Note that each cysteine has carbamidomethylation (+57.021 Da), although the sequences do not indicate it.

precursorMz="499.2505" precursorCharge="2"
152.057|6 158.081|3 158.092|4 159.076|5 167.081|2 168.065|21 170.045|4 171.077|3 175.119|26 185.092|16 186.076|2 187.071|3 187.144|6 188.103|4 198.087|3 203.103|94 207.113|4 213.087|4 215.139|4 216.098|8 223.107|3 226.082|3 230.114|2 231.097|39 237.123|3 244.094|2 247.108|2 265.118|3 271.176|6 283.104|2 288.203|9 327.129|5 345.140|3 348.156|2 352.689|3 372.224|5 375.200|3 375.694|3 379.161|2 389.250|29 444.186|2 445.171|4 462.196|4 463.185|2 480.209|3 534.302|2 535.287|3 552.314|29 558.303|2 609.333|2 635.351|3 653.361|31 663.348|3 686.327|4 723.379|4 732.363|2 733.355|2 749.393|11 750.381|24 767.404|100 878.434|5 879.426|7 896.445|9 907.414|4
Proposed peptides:
  TENTYTIR (confidence 99%)
Modifications: none; Mass error: -1.2 ppm; Share of listed intensity explained: 81%; Bonds covered: 7 of 7; Protein: ABC transporter, ATP-binding protein (SPO1495, Q5LTB9); Residues: 2-9
Interpreted peaks:
152.057|6(?) 158.081|3(?) 158.092|4(y1-NH3) 159.076|5(?) 167.081|2(?) 168.065|21(?) 170.045|4(?) 171.077|3(?) 175.119|26(y1) 185.092|16(?) 186.076|2(?) 187.071|3(?) 187.144|6(TI-CO internal) 188.103|4(NT-CO internal) 198.087|3(NT-H2O internal) 203.103|94(a2) 207.113|4(?) 213.087|4(b2-H2O) 215.139|4(TI internal) 216.098|8(NT internal) 223.107|3(?) 226.082|3(EN-H2O internal) 230.114|2(?) 231.097|39(b2) 237.123|3(TY-CO internal) 244.094|2(EN internal) 247.108|2(TY-H2O internal) 265.118|3(TY internal) 271.176|6(y2-NH3) 283.104|2(?) 288.203|9(y2) 327.129|5(b3-H2O) 345.140|3(b3) 348.156|2(?) 352.689|3(?) 372.224|5(y3-NH3) 375.200|3(y6-H2O^2) 375.694|3(y6-NH3^2) 379.161|2(NTY internal) 389.250|29(y3) 444.186|2(?) 445.171|4(?) 462.196|4(?) 463.185|2(?) 480.209|3(NTYT internal) 534.302|2(y4-H2O) 535.287|3(y4-NH3) 552.314|29(y4) 558.303|2(?) 609.333|2(?) 635.351|3(y5-H2O) 653.361|31(y5) 663.348|3(?) 686.327|4(?) 723.379|4(?) 732.363|2(?) 733.355|2(?) 749.393|11(y6-H2O) 750.381|24(y6-NH3) 767.404|100(y6) 878.434|5(y7-H2O) 879.426|7(y7-NH3) 896.445|9(y7) 907.414|4(?)

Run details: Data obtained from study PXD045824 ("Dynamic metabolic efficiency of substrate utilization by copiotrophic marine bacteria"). The study's record names Alteromonas macleodii and Ruegeria pomeroyi DSS-3. The digest was prepared with trypsin. Data were collected on Orbitrap Fusion.